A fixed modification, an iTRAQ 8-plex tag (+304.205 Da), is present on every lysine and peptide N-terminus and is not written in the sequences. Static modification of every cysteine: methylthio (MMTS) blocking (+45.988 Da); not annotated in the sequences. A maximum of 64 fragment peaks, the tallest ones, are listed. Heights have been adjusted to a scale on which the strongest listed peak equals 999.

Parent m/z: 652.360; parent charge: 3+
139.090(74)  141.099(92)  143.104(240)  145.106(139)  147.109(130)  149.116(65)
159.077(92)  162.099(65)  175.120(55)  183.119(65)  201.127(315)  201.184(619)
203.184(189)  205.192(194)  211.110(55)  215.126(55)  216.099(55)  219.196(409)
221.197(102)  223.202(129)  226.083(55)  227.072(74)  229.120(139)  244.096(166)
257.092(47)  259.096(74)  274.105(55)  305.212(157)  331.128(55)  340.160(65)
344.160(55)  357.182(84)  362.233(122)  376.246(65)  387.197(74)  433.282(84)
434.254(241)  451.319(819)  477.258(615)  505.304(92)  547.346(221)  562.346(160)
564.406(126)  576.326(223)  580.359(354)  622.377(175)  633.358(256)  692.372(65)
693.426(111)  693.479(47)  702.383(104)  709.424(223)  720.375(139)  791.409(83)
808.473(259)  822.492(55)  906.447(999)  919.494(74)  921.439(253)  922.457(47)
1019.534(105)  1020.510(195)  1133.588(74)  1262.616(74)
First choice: GDVGSADIQDLEK
Posterior probability: 99%
Chemical formula: C69[13C]14H139N21[15N]2O30; Calculated mass: 1954.0469 Da; Share of listed intensity explained: 44%; Cleavages seen: 12 of 12; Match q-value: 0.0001; Protein: Signal recognition particle receptor subunit beta (SRPRB, Q9Y5M8); Residues: 253-265; Measured neutral mass: 1954.058 Da; Stretches of unproven order: none
Assignments:
internal-SA 159.077
internal-GSA 216.099
internal-SAD 274.105
intact tag 305.212
b1 362.233
y1 451.319
b2 477.258
y2-H2O 562.346
b3 576.326
y2 580.359
b4 633.358
b5-H2O 702.383
b5 720.375
b6 791.409
y4 808.473
b7 906.447
y5-NH3 919.494
b8 1019.534
b10 1262.616

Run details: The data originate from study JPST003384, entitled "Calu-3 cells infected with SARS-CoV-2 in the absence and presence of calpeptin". The material is from Homo sapiens. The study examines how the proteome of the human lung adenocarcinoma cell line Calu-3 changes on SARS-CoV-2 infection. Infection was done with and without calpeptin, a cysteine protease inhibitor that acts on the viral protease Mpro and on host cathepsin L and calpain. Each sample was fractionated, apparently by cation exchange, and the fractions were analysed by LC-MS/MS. The sample: strain: Calu-3; material: cells. The protease here was trypsin. The experiment used TripleTOF 5600 as its mass spectrometer.